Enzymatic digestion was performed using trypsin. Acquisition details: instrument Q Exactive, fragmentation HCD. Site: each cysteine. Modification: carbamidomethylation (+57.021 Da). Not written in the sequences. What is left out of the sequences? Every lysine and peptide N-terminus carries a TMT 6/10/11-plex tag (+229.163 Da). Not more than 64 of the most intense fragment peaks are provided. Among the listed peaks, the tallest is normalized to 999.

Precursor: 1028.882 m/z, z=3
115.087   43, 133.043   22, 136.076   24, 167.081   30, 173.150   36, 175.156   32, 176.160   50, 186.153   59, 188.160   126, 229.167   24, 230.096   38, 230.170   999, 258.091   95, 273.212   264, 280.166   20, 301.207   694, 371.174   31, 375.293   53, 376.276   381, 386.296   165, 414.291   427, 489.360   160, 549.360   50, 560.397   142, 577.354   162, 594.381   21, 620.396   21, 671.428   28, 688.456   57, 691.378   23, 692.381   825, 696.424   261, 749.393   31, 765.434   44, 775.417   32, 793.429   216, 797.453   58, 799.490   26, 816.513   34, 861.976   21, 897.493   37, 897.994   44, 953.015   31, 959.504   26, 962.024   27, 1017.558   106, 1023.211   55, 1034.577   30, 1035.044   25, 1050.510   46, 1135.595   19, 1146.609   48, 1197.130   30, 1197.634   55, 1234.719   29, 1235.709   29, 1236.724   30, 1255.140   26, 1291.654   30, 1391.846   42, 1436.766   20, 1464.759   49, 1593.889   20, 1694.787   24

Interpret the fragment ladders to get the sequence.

Precursor m/z 1028.882, charge 3+, neutral mass 3083.624 Da.

y ladder as read from the C-terminus, with water plus a proton (19.018) as the base:
y1 376.276: +357.258 = K(+229.16)
y2 489.360: +113.084 = L/I
y3 560.397: +71.037 = A
y4 688.456: +128.059 = Q
y5 816.513: +128.057 = Q
y 1034.577: +218.064 = perhaps A + M(+15.99), or M + S (order unknown)
y 1391.846: +357.269 = K(+229.16)
y 1593.889: +202.043 = perhaps D + S (order unknown)
Spacing between the final y ion and MH+: 1490.74 = an unread stretch

b ions: N-terminus first, starting mass one proton (1.007):
b1 301.207: +300.200 = A with the terminal +229.16
b2 414.291: +113.084 = L/I
b3 577.354: +163.063 = Y
b4 692.381: +115.027 = D
b5 793.429: +101.048 = T
b7 1050.510: +257.081 = perhaps C(+57.02) + P (order unknown)
b9 1291.654: +241.144 = perhaps L/I + Q (order unknown)

b 1291.654 plus y 1593.889 differs from the neutral mass plus two protons by 200.10 = perhaps A + E (order unknown)

From these steps alone: ALYDT(257.081 Da)(241.144 Da)(200.10 Da)(202.043 Da)K(218.064 Da)QQALK. L stands for leucine or isoleucine, which have the same mass.

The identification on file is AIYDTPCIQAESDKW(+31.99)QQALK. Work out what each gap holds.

257.081 = PC(+57.02) (calculated 257.083)
241.144 = IQ (calculated 241.143)
200.10 = AE (calculated 200.080)
202.043 = SD (calculated 202.059)
218.064 = W(+31.99) (calculated 218.069)
The whole peptide comes to 3083.621 Da, against 3083.624 measured.

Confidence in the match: probable
Interpreted peaks:
  133.043 imm. C(cam)
  136.076 imm. Y
  230.096 PC-CO internal
  230.170 cleaved tag
  258.091 PC internal
  273.212 a1
  301.207 b1
  371.174 PCI internal
  376.276 y1
  386.296 a2
  414.291 b2
  489.360 y2
  549.360 a3
  560.397 y3
  577.354 b3
  671.428 y4-NH3
  688.456 y4
  692.381 b4
  696.424 y7++
  765.434 a5
  775.417 b5-H2O
  793.429 b5
  797.453 y9++
  799.490 y5-NH3
  816.513 y5
  861.976 y10++
  897.493 y11++
  897.994 y11++ isotope
  953.015 y12-NH3++
  1017.558 y6-NH3
  1023.211 parent-NH3+++
  1034.577 y6
  1050.510 b7
  1146.609 y15++
  1197.130 y16++
  1197.634 y16++ isotope
  1291.654 b9
  1391.846 y7
  1593.889 y9